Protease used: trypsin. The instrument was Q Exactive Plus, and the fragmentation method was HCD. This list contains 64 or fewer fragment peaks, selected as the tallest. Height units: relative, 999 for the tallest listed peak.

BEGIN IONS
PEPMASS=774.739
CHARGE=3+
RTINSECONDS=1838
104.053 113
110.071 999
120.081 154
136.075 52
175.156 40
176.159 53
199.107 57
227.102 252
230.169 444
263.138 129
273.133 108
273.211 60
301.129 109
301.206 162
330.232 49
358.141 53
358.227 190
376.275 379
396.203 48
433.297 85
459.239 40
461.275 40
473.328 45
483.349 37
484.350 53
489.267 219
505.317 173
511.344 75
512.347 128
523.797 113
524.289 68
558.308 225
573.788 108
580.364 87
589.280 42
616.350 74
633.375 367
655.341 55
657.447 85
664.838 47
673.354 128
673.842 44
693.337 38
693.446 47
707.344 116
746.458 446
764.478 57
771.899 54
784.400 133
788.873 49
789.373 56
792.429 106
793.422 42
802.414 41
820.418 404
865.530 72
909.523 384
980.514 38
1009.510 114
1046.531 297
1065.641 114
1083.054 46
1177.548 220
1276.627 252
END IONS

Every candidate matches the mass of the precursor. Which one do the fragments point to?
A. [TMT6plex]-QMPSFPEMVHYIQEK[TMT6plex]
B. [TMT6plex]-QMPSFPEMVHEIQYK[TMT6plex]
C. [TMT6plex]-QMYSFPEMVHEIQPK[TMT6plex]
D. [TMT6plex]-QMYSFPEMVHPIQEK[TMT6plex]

Candidate A: [TMT6plex]-QMPSFPEMVHYIQEK[TMT6plex].

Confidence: 0.99
Interpreted peaks: 110.071 imm H, 746.458 y4, 230.169 tag ion, 820.418 b5, 909.523 y5, 376.275 y1, 633.375 y3, 227.102 PE internal, 1276.627 b9, 1177.548 b8, 489.267 b2, 358.227 b1, 505.317 y2, 120.081 imm F, 673.354 b4, 707.344 b10++, 523.797 y6++, 104.053 imm M, 301.129 HY internal, 273.133 HY-CO internal, 792.429 a5, 616.350 y3-NH3, 199.107 PE-CO internal, 789.373 b11++ isotope, 655.341 b4-H2O, 358.141 PEM internal, 136.075 imm Y, 330.232 a1, 788.873 b11++, 802.414 b5-H2O, 461.275 a2